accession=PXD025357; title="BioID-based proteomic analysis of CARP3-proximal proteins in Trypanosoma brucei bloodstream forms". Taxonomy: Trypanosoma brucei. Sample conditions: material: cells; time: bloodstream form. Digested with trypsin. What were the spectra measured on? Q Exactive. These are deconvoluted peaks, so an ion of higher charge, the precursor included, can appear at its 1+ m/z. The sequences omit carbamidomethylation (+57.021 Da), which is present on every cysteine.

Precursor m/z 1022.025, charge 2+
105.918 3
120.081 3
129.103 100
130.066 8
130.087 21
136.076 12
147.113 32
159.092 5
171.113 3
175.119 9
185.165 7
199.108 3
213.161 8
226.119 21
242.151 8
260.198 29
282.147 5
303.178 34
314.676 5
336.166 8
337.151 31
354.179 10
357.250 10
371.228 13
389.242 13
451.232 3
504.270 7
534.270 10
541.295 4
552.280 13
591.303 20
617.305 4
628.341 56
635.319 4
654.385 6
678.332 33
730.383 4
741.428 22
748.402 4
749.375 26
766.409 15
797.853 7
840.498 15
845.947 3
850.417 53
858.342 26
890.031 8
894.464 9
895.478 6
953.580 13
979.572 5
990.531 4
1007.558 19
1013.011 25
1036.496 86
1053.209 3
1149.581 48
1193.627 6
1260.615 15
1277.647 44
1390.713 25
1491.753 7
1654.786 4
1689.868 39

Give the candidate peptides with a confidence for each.
[Gln->pyro-Glu]-QNKPTTLQIWTASSDELK
Probability: 99%

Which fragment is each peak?
y1-H2O = 129.103 | y1-NH3 = 130.087 | y1 = 147.113 | imm W = 159.092 | int. PT-CO = 171.113 | int. PT = 199.108 | int. LQ = 242.151 | y2 = 260.198 | b3-H2O = 336.166 | b3-NH3 = 337.151 | b3 = 354.179 | y3-H2O = 371.228 | y3 = 389.242 | b4 = 451.232 | y4 = 504.270 | b5-H2O = 534.270 | int. PTTLQ = 541.295 | b5 = 552.280 | y5 = 591.303 | b6-H2O = 635.319 | int. PTTLQI = 654.385 | y6 = 678.332 | b7-H2O = 748.402 | y7 = 749.375 | b7 = 766.409 | y8 = 850.417 | b8 = 894.464 | b9-NH3 = 990.531 | b9 = 1007.558 | precursor-H2O^2 = 1013.011 | y9 = 1036.496 | y10 = 1149.581 | b10 = 1193.627 | y11-NH3 = 1260.615 | y11 = 1277.647 | y12 = 1390.713 | y13 = 1491.753 | b15 = 1654.786 | y15 = 1689.868

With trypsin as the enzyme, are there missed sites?
No.

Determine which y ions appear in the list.
y1, y2, y3, y4, y5, y6, y7, y8, y9, y10, y11, y12, y13 and y15.

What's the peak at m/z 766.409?
The peak at m/z 766.409 is b7: the first 7 residues (QNKPTTL), charge 1+.

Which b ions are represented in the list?
b3, b4, b5, b7, b8, b9, b10 and b15.